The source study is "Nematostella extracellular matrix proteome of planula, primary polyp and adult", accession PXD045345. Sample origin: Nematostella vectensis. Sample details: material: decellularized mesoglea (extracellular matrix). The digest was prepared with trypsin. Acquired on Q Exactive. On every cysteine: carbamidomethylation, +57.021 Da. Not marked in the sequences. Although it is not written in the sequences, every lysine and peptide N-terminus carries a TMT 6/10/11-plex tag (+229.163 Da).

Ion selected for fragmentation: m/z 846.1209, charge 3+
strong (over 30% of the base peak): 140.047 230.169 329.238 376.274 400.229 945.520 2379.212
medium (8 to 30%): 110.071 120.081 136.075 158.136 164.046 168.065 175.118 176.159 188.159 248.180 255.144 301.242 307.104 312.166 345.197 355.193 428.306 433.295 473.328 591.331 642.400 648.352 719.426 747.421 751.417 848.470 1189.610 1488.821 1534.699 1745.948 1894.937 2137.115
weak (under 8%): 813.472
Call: VVVDSSGEKEWALYDAGPR [probable]
Mods: only the fixed ones | Monoisotopic mass: 2535.3375 Da | Precursor mass error: +1.3 ppm | Matched intensity: 49% | Bonds covered: 7 of 18 | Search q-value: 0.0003 | Source protein: Maspardin (NEMVEDRAFT_v1g170313, A7SGB1) | Protein positions: 25-43 | Taxon: Nematostella vectensis | Observed mass: 2535.341 Da | Residues whose order the peaks leave open: V3-D4, S5-E10, W11-A12, L13-D15, A16-P18
Matched peaks:
| m/z | ion |
|---|---|
| 136.075 | immonium Y |
| 175.118 | y1 |
| 230.169 | tag ion |
| 255.144 | y2-17 |
| 301.242 | a1 |
| 312.166 | y3-17 |
| 329.238 | b1 |
| 400.229 | y4 |
| 428.306 | b2 |
| 642.400 | b4 |
| 1488.821 | b10 |
| 1745.948 | b12 |
| 1894.937 | y15 |
| 2137.115 | b15 |